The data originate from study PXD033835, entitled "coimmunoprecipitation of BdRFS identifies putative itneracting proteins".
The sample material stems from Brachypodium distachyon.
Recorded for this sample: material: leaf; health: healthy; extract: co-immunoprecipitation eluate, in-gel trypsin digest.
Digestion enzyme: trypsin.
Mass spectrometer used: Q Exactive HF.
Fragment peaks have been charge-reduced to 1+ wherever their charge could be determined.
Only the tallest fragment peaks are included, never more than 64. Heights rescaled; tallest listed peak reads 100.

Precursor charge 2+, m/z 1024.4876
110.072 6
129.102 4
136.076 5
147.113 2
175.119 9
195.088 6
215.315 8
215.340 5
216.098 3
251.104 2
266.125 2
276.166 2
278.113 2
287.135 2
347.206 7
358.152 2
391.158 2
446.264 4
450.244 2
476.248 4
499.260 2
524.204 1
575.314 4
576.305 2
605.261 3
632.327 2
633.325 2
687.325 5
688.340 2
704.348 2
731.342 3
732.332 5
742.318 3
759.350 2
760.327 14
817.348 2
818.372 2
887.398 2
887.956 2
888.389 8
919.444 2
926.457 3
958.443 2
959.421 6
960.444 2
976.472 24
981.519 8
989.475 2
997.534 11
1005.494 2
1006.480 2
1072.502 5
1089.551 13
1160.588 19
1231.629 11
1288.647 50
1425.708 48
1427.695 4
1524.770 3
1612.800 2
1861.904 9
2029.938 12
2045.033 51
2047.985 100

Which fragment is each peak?
175.119 (y1), 276.166 (y2), 347.206 (y3), 476.248 (y4), 575.314 (y5), 704.348 (y6), 919.444 (y8), 976.472 (y9), 1089.551 (y10), 1160.588 (y11), 1231.629 (y12), 1288.647 (y13), 1425.708 (y14), 1524.770 (y15), 1861.904 (y18), 524.204 (b5), 760.327 (b7), 817.348 (b8), 888.389 (b9), 959.421 (b10), 1072.502 (b11), 687.325 (y6-NH3), 605.261 (b6-H2O), 742.318 (b7-H2O), 732.332 (a7), 195.088 (internal HG), 216.098 (internal TN), 251.104 (internal SY), 266.125 (internal HGA), 110.072 (immonium H), 136.076 (immonium Y)

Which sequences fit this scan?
{"AN[+0.9840]SYSVHGAALGTNEVEATR": 0.95}

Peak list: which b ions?
b5, b7, b8, b9, b10 and b11.

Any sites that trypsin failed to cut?
No site was missed.

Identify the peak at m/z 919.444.
m/z 919.444 is y8: the last 8 residues (TNEVEATR), charge 1+.

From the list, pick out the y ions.
y1, y2, y3, y4, y5, y6, y8, y9, y10, y11, y12, y13, y14, y15 and y18.